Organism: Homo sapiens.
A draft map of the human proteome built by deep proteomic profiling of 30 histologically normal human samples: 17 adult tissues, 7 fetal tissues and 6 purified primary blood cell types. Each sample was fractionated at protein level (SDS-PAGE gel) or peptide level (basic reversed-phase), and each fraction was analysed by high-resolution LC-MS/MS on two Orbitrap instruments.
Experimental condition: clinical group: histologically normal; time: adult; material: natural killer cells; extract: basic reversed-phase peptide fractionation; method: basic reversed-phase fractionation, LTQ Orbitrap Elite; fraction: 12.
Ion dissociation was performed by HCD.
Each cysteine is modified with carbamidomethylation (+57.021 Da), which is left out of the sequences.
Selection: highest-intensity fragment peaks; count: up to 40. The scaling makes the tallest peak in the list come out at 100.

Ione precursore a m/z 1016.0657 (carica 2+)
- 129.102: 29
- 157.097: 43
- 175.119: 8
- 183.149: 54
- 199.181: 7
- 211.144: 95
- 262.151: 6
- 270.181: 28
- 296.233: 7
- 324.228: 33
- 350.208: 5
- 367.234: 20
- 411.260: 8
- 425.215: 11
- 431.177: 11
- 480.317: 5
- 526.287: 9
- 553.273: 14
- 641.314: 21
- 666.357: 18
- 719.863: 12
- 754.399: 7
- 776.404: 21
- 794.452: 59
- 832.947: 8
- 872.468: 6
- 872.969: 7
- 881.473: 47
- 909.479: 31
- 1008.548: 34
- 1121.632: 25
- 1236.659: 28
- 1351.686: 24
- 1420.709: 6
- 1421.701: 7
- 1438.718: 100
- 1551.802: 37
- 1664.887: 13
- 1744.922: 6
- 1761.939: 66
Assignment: (carb)-LIPLISDDIVDKLQYSR
Probability correct: 99%
Lower-ranked matches: none
Molecular formula: C91H151N23O29; Theoretical neutral mass: 2030.1048 Da; Mass error: +5.9 ppm; Matched intensity: 97%; Bonds covered: 16 of 16; From protein: DNA-directed RNA polymerase II subunit RPB3 (POLR2C, P19387)
Identified fragments:
y(12)+: 1438.72
internal IP: 211.14
y(15)+: 1761.94
y(6)+: 794.45
internal IP-CO: 183.15
y(15)++: 881.47
b(1)+: 157.10
y(13)+: 1551.80
y(8)+: 1008.55
internal IPL: 324.23
y(7)+: 909.48
a(1)+: 129.10
b(2)+: 270.18
y(10)+: 1236.66
y(9)+: 1121.63
y(11)+: 1351.69
internal PLISDD: 641.31
y(13)++: 776.40
b(3)+: 367.23
y(5)+: 666.36
y(4)+: 553.27
y(14)+: 1664.89
y(12)++: 719.86
y(3)+: 425.22
internal ISDD: 431.18
internal PLISD: 526.29
internal PLIS: 411.26
y(1)+: 175.12
y(14)++: 832.95
y(12)-NH3+: 1421.70
y(15)-H2O++ 13C: 872.97
y(15)-NH3+: 1744.92
y(2)+: 262.15
y(12)-H2O+: 1420.71
y(15)-H2O++: 872.47
b(4)+: 480.32